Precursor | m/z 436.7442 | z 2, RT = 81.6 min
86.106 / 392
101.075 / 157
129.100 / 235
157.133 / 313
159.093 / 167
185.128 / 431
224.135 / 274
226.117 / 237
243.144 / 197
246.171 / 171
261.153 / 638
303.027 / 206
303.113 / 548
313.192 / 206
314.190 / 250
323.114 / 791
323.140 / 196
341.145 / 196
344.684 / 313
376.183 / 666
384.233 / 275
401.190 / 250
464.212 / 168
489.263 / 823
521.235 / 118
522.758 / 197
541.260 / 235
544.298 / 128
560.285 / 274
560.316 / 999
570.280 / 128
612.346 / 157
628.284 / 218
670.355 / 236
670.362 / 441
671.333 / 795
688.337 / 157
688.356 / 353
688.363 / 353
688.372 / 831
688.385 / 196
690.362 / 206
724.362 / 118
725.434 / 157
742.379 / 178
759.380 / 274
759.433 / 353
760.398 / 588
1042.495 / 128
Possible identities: {"LAQAIDNK": "secure, 98%"}
Elemental formula: C37H65N11O13
Error: -2.8 ppm
Backbone bonds with an ion: 5 of 7
Peak annotations: 261.153 y2, 376.183 y3, 489.263 y4, 688.363 y6, 344.684 y6++, 185.128 b2, 313.192 b3, 612.346 b6, 243.144 y2-H2O, 670.355 y6-H2O, 671.333 y6-NH3, 742.379 y7-NH3, 157.133 a2

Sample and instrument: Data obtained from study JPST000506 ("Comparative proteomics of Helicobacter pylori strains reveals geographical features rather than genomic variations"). Sample conditions: organism: Helicobacter pylori. Digested with trypsin.